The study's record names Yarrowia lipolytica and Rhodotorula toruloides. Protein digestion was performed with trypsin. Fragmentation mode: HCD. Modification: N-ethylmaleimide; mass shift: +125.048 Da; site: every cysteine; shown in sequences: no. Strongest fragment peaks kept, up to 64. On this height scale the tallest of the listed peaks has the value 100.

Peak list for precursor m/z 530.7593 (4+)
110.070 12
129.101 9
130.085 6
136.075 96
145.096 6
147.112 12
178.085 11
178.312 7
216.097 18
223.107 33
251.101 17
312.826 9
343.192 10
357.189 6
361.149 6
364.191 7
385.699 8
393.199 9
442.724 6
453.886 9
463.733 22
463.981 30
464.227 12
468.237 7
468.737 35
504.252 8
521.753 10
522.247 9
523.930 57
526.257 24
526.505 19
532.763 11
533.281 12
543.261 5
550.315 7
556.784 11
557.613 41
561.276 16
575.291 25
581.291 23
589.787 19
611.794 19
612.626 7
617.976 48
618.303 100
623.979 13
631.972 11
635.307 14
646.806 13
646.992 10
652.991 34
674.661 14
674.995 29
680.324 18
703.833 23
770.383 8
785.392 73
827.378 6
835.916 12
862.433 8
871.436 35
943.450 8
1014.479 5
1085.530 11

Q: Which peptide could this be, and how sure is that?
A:
  YSQATPLHHAASEGHAESVK (99%)

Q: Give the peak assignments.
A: 110.070 immonium H; 129.101 y1-H2O; 130.085 y1-NH3; 136.075 immonium Y; 147.112 y1; 216.097 internal SQ; 223.107 a2; 251.101 b2; 361.149 b3-H2O; 364.191 y7++; 393.199 b11+++; 453.886 y13+++; 468.237 y18++++; 523.930 y15+++; 526.257 precursor-H2O++++; 526.505 precursor-NH3++++; 543.261 y11++; 557.613 y16+++; 581.291 y17+++; 611.794 y12++; 623.979 y18+++; 652.991 y19+++; 680.324 y13++; 785.392 y15++; 835.916 y16++; 862.433 y17-H2O++; 871.436 y17++; 943.450 y9; 1014.479 y10; 1085.530 y11